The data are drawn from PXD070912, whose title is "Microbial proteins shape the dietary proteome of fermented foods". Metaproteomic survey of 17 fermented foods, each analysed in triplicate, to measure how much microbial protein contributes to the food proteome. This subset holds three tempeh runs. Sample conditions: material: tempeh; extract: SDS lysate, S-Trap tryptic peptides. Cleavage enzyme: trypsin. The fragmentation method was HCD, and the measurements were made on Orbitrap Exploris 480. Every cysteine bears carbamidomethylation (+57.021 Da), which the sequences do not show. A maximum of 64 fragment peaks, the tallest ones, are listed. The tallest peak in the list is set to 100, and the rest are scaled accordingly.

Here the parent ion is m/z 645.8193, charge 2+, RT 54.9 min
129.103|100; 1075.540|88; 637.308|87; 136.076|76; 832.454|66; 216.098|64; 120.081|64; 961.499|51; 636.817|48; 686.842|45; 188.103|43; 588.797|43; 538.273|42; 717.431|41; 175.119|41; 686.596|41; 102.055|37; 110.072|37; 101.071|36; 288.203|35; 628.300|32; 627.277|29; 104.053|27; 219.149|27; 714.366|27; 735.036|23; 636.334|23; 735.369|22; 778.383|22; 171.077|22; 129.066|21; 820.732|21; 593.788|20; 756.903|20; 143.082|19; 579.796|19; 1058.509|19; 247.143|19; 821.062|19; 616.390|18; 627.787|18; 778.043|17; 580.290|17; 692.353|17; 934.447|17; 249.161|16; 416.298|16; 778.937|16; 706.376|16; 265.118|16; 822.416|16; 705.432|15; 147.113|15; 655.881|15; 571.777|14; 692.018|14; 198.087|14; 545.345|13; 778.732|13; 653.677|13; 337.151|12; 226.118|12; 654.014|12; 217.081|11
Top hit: NTNEDTAEKLR
Chance of being right: 0.99
Mods: none
Formula: C51H87N17O22
Calculated monoisotopic mass: 1289.6212 Da
Precursor mass error: +2.2 ppm
Matched intensity: 42%
Cleavages seen: 9 of 10
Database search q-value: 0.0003
Observed mass: 1289.624 Da
Specificity: one end was not made by the enzyme
Stretches of unproven order: T6-A7
Assignments: {"y9": 1075.540, "prec-NH3++": 637.308, "y7": 832.454, "b2": 216.098, "y8": 961.499, "prec-H2O++": 636.817, "a2": 188.103, "y10++": 588.797, "y9++": 538.273, "y6": 717.431, "y1": 175.119, "immonium E": 102.055, "y2": 288.203, "y10-H2O++": 579.796, "y9-NH3": 1058.509, "y10-NH3++": 580.290, "y3": 416.298, "b2-H2O": 198.087, "y4": 545.345, "internal-DT": 217.081}